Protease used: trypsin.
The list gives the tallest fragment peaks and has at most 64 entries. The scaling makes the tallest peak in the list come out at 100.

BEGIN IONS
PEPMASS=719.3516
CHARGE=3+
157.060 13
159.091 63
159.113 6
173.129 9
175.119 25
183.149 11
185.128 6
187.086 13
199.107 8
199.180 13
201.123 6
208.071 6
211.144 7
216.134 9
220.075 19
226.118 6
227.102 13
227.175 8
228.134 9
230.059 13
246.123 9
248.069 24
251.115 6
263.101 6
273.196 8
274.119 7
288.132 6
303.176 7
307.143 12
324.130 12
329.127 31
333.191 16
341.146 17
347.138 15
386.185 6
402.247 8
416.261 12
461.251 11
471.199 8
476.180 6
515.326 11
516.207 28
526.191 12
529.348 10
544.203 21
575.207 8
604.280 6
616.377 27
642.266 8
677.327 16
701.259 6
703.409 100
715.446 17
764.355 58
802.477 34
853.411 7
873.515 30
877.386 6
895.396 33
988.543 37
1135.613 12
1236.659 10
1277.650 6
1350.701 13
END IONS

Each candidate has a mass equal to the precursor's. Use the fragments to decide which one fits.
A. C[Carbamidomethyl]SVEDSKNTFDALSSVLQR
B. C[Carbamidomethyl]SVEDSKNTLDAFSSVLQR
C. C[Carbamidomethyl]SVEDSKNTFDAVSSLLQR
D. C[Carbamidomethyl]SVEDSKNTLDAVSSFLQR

C, which is C[Carbamidomethyl]SVEDSKNTFDAVSSLLQR. The matched b and y ions number 14 for A, 10 for B, 16 for C and 9 for D.

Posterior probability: 0.90
Annotated peaks:
175.119 → y1 +R
303.176 → y2 +Q
416.261 → y3 +L
529.348 → y4 +L
616.377 → y5 +S
703.409 → y6 +S
802.477 → y7 +V
873.515 → y8 +A
988.543 → y9 +D
1135.613 → y10 +F
1236.659 → y11 +T
1350.701 → y12 +N
248.069 → b2 +C[Carbamidomethyl]S
347.138 → b3 +V
476.180 → b4 +E
642.266 → b11++
230.059 → b2-H2O
329.127 → b3-H2O
220.075 → a2
173.129 → int SL-CO
199.180 → int LL-CO
201.123 → int SL
216.134 → int SK
227.175 → int LL
263.101 → int FD